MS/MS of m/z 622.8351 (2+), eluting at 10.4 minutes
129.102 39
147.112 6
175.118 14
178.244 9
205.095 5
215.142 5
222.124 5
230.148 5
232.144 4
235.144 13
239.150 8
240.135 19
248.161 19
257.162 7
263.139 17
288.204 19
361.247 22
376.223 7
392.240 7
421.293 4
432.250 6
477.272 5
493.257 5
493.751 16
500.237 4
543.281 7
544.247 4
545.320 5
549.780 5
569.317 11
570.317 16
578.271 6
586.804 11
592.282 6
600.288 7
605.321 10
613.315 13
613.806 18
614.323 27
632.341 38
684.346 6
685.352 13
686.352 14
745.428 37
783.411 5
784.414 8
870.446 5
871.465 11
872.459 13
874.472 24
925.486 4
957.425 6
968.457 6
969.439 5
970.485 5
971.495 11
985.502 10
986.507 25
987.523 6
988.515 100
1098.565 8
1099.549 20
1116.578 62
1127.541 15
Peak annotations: 175.118 (y1); 239.150 (b2-H2O); 240.135 (b2-NH3); 257.162 (b2); 288.204 (y2); 549.780 (y9-H2O^2); 614.323 (precursor-NH3^2); 632.341 (y5); 745.428 (y6); 874.472 (y7); 970.485 (y8-H2O); 971.495 (y8-NH3); 988.515 (y8); 1098.565 (y9-H2O); 1099.549 (y9-NH3); 1116.578 (y9)
Putative IDs:
1. KQNEISQEIR [near certain, 99%]
Mods: none
Molecular formula: C51H89N17O19
Monoisotopic mass: 1243.6521 Da
Share of listed intensity explained: 46%
Backbone bonds with an ion: 7 of 9
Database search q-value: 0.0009
Further peaks fit a co-eluting peptide: ASVNSVDHSIGR [z=2] - 232.144 (y2); 569.317 (y5); 684.346 (y6); 783.411 (y7); 870.446 (y8)

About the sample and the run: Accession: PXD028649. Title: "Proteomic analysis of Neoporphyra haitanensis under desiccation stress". This sample is of Pyropia haitanensis origin. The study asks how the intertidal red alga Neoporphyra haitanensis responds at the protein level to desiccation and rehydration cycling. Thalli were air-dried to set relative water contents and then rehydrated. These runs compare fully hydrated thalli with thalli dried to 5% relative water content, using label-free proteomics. Digestion enzyme: trypsin. The instrument in this experiment was Orbitrap Fusion Lumos; ions were fragmented by HCD.